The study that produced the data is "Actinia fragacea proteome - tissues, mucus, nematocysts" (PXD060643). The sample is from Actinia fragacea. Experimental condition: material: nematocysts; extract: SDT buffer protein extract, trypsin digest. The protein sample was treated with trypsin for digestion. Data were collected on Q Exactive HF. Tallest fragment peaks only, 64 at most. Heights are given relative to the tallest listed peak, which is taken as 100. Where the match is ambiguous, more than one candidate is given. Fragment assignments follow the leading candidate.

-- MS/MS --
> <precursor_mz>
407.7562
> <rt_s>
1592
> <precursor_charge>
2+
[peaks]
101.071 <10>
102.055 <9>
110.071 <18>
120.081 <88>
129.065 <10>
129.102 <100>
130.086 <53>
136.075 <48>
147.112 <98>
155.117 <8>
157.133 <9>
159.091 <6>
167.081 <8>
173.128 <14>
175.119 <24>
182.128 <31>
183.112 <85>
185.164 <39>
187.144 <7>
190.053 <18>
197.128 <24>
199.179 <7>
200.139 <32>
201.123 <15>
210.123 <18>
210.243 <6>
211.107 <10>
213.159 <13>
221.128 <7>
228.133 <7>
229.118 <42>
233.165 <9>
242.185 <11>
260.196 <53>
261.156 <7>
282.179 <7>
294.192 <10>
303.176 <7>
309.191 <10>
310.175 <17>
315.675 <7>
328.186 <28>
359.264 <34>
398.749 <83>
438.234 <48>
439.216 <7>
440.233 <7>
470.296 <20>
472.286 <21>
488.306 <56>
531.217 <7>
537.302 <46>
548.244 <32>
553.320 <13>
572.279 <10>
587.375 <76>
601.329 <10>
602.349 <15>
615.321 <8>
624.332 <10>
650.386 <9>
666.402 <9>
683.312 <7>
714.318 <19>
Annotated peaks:
y1-H2O	129.102
y1	147.112
p-H2O(2+)	398.749
y5	587.375
y4	488.306
y2	260.196
y1-NH3	130.086
b4-H2O	438.234
b5-H2O	537.302
internal VE	229.118
internal VL-CO	185.164
y3	359.264
a2	200.139
internal VVE	328.186
y4-H2O	470.296
b2-H2O	210.123
b3-NH3	310.175
internal VE-CO	201.123
internal VL	213.159
y2-H2O	242.185
y5(2+)	294.192
a1	101.071
b3-H2O	309.191
b2-NH3	211.107
E immonium	102.055
b6-H2O	650.386
b4-NH3	439.216
b2	228.133
Interpretation: QVVEVLK, 0.99
Modified residues: none; Elemental formula: C37H67N9O11; Theoretical neutral mass: 813.4960 Da; Precursor mass error: +2.3 ppm; Backbone bonds with an ion: 5 of 6; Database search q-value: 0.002; Observed mass: 813.498 Da; Stretches of unproven order: Q1-V2